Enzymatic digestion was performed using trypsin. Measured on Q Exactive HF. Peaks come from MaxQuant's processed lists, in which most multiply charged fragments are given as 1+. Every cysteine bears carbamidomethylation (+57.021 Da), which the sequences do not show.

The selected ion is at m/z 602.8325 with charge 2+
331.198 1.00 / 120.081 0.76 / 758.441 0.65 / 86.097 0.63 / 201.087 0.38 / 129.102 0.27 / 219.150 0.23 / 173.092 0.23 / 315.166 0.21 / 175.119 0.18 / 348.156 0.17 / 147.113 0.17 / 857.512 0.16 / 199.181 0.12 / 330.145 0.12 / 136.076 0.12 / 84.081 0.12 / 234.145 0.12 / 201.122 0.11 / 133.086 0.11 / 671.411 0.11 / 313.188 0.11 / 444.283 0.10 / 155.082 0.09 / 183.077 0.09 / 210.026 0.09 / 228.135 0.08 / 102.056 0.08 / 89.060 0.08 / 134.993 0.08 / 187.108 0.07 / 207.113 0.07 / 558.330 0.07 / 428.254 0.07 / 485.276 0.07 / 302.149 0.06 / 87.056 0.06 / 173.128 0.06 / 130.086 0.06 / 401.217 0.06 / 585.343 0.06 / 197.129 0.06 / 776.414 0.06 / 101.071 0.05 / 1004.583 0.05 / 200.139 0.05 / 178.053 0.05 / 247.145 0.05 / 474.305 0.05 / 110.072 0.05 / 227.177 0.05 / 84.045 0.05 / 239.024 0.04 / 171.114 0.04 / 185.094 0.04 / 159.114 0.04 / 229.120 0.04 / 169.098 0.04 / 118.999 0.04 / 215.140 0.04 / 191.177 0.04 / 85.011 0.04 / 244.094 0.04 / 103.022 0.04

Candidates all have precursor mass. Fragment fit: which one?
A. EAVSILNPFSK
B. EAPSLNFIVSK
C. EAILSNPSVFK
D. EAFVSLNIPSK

(D)
Matched ions (b and y): 4 for A, 4 for B, 3 for C and 11 for D.

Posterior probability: 0.99
Fragment assignments:
Imm-E-H2O	84.045
Imm-K-NH3	84.081
Imm-L/I	86.097
Imm-N	87.056
a1	102.056
Imm-F	120.081
y1-H2O	129.102
y1-NH3	130.086
y1	147.113
VS-CO internal	159.114
VS-H2O internal	169.098
a2	173.092
SL-CO internal	173.128
b2-H2O	183.077
PS internal	185.094
VS internal	187.108
LN-CO internal	200.139
b2	201.087
SL internal	201.122
FV-CO internal	219.150
LN internal	228.135
y2	234.145
FV internal	247.145
y3-H2O	313.188
SLN internal	315.166
b3-H2O	330.145
y3	331.198
b3	348.156
SLNI internal	428.254
y4	444.283
y5	558.330
y6	671.411
y7	758.441
y8	857.512
y9	1004.583